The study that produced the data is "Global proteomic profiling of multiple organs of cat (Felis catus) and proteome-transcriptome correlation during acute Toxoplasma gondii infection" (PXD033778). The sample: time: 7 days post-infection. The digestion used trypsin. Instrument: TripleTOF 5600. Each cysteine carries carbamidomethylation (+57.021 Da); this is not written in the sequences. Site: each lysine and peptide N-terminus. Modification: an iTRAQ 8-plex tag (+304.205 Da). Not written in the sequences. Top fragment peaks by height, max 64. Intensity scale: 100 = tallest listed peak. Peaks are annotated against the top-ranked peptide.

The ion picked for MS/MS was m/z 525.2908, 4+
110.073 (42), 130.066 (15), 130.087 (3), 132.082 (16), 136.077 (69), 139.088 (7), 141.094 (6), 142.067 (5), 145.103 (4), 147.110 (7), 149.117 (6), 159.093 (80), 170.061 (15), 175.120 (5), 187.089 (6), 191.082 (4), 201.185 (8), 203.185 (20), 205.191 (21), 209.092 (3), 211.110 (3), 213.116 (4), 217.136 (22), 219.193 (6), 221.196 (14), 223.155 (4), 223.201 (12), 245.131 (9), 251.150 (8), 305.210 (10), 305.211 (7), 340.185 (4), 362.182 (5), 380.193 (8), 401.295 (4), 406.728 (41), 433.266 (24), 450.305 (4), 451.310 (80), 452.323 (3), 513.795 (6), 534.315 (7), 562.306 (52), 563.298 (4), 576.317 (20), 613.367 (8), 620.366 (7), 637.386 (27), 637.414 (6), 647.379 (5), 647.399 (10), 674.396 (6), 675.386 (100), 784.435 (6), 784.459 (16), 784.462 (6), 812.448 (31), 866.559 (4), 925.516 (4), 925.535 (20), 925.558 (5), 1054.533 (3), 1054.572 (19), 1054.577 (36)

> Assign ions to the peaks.
110.073 imm(H), 136.077 imm(Y), 159.093 imm(W), 305.210 tag ion, 340.185 internal LEP, 406.728 b4²⁺, 433.266 b1, 451.310 y1, 534.315 a2, 562.306 b2, 576.317 b7²⁺, 620.366 y2-NH3, 637.386 y2, 647.399 a3, 675.386 b3, 812.448 b4, 925.535 b5, 1054.577 b6

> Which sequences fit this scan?
QELHLEPFYWK, probability 98%

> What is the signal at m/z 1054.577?
What appears at m/z 1054.577 is b6, namely the first 6 residues (QELHLE), charge 1+.

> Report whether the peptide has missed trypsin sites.
No missed sites.

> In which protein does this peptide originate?
Laminin subunit alpha 2 (LAMA2, A0ABI7XR20), residues 1335 to 1345.